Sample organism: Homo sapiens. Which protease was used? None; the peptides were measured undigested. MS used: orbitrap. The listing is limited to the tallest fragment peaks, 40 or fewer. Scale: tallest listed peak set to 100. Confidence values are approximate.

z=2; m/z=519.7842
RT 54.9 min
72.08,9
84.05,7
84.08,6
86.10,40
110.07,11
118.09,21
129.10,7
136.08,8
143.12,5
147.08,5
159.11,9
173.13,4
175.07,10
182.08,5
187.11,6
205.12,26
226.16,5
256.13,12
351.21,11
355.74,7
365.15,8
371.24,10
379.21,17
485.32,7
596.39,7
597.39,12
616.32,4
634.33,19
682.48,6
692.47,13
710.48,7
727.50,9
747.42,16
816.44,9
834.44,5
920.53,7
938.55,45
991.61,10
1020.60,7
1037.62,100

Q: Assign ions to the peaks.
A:
- 118.09: y1 +V
- 205.12: y2 +S
- 379.21: b4
- 634.33: b7 +PSA
- 747.42: b8 +L
- 834.44: b9 +S
- 187.11: y2-H2O
- 616.32: b7-H2O
- 816.44: b9-H2O
- 143.12: a2
- 351.21: a4
- 256.13: internal-PSA
- 72.08: V immonium
- 86.10: L/I immonium
- 110.07: H immonium

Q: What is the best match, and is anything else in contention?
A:
#1 GIAHPSALSSV: 0.99